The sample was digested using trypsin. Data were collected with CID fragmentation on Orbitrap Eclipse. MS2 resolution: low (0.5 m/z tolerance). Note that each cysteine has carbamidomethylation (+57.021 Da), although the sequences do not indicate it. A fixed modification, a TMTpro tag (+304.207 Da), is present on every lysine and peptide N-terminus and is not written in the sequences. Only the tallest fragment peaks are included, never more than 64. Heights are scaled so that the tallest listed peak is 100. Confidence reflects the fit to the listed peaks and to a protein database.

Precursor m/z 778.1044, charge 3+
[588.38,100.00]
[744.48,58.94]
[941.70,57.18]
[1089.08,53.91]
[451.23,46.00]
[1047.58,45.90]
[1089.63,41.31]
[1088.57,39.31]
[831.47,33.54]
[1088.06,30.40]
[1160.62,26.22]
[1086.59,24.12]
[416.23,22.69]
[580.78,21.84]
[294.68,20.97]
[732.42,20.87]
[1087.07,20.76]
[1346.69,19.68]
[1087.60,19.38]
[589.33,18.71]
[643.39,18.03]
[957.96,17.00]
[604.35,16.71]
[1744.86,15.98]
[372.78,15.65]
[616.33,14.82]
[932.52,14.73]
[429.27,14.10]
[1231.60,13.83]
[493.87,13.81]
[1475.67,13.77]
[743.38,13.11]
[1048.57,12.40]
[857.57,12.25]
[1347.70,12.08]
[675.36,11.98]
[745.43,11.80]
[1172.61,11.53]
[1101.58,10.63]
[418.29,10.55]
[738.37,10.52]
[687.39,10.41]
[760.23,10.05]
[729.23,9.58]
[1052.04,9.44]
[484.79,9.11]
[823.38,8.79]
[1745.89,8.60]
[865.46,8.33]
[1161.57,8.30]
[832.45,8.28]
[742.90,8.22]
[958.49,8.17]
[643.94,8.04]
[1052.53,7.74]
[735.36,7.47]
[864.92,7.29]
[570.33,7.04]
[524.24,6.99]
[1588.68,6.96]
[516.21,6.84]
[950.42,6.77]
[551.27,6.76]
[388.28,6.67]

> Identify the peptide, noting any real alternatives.
LGEAGVTDIADELGVHK
Confidence: near certain, 99%
Competing matches: n/a

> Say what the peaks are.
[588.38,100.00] [y2]
[744.48,58.94] [y4]
[941.70,57.18] [b16^2]
[1089.08,53.91] [?]
[451.23,46.00] [y1]
[1047.58,45.90] [b8]
[1089.63,41.31] [?]
[1088.57,39.31] [?]
[831.47,33.54] [b6]
[1088.06,30.40] [?]
[1160.62,26.22] [b9]
[1086.59,24.12] [?]
[416.23,22.69] [b6^2]
[580.78,21.84] [b9^2]
[294.68,20.97] [y2^2]
[732.42,20.87] [b5]
[1087.07,20.76] [?]
[1346.69,19.68] [b11]
[1087.60,19.38] [?]
[589.33,18.71] [y2+i]
[643.39,18.03] [y9^2]
[957.96,17.00] [y16^2]
[604.35,16.71] [b3]
[1744.86,15.98] [b15]
[372.78,15.65] [y4^2]
[616.33,14.82] [b10^2]
[932.52,14.73] [b7]
[429.27,14.10] [y5^2 or y9^3]
[1231.60,13.83] [b10]
[493.87,13.81] [y6^2]
[1475.67,13.77] [b12]
[743.38,13.11] [?]
[1048.57,12.40] [b8+i]
[857.57,12.25] [y5]
[1347.70,12.08] [b11+i]
[675.36,11.98] [b4]
[745.43,11.80] [y4+i]
[1172.61,11.53] [y8]
[1101.58,10.63] [y7]
[418.29,10.55] [b1]
[738.37,10.52] [b12^2]
[687.39,10.41] [y3]
[760.23,10.05] [?]
[729.23,9.58] [?]
[1052.04,9.44] [?]
[484.79,9.11] [?]
[823.38,8.79] [b14^2]
[1745.89,8.60] [b15+i]
[865.46,8.33] [y14^2]
[1161.57,8.30] [b9+i]
[832.45,8.28] [b6+i]
[742.90,8.22] [y11-17^2 or y11-18^2]
[958.49,8.17] [?]
[643.94,8.04] [?]
[1052.53,7.74] [?]
[735.36,7.47] [?]
[864.92,7.29] [?]
[570.33,7.04] [y2-18]
[524.24,6.99] [b8^2]
[1588.68,6.96] [b13]
[516.21,6.84] [?]
[950.42,6.77] [?]
[551.27,6.76] [y7^2]
[388.28,6.67] [?]

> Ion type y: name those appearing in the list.
y1, y2, y3, y4, y5, y6, y7, y8, y9, y14 and y16.

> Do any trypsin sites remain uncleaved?
None present.

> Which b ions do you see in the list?
b1, b3, b4, b5, b6, b7, b8, b9, b10, b11, b12, b13, b14, b15 and b16.

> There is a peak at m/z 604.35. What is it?
m/z 604.35 is labelled b3, which refers to the first 3 residues (LGE), charge 1+.